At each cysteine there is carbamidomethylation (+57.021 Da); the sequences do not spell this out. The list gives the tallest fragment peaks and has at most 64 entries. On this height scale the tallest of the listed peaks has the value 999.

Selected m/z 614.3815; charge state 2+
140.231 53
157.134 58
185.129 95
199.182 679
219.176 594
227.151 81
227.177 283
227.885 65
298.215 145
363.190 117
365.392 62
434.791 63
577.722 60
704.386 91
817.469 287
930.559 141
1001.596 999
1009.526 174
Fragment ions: 157.13 IA-CO internal, 185.13 IA internal, 199.18 a2, 227.18 b2, 298.22 b3, 363.19 y3, 704.39 y6, 817.47 y7, 930.56 y8, 1001.60 y9
Hits:
1. LIALLEVLSQ(deam)K - probable
Calculated monoisotopic mass: 1226.7486 Da; Error: -0.1 ppm; Intensity explained: 72%; Bond coverage: 5 of 10; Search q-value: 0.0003

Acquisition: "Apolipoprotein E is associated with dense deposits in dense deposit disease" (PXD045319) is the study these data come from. Source species: Homo sapiens. Conditions of this sample: material: laser-microdissected glomeruli (FFPE kidney biopsy); clinical group: dense deposit disease. The protease here was trypsin.